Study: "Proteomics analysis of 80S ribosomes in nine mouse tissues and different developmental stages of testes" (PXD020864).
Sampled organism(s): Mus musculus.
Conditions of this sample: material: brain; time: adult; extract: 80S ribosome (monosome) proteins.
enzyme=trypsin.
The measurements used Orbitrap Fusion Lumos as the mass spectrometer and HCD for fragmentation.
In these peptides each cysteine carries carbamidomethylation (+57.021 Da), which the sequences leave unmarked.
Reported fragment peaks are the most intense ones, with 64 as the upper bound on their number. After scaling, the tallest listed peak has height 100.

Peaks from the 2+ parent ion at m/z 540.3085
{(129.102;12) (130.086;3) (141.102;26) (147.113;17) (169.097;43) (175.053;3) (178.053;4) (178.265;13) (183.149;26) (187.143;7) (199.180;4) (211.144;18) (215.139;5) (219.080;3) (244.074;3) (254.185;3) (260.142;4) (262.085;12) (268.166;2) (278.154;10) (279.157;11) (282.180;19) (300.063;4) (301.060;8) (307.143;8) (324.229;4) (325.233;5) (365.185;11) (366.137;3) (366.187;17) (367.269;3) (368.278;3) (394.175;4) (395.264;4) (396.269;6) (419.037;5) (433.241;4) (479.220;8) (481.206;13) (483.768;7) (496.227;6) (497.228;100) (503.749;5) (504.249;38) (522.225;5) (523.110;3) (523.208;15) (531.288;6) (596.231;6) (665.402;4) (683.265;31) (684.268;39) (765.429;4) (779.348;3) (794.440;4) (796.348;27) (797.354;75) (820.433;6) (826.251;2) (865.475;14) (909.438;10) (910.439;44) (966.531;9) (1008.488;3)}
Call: ITAELNKYK [probable, 90%]
Chemical formula: C49H82N12O15
Precursor mass error: +0.2 ppm
Share of listed intensity explained: 11%
From protein: Microtubule cross-linking factor 3 (Mtcl3, Q6NZL0)
Residues: 671-679
Organism: Mus musculus
Observed mass: 1078.602 Da
Annotation: y1 at 147.113, y5 at 665.402, y6 at 794.440, y7 at 865.475, y7 2+ at 433.241, y8 at 966.531, y8 2+ at 483.768, b2 at 215.139, y1-H2O at 129.102, y1-NH3 at 130.086, b3-H2O at 268.166, a2 at 187.143
Another precursor seems to contribute: APILSDSSCK/2 at m/z 539.27, with b2 at 169.097, b3 at 282.180, y2 at 307.143, y3 at 394.175, b4 at 395.264, y4 at 481.206, y5 at 596.231, y6 at 683.265, y7 at 796.348, y8 at 909.438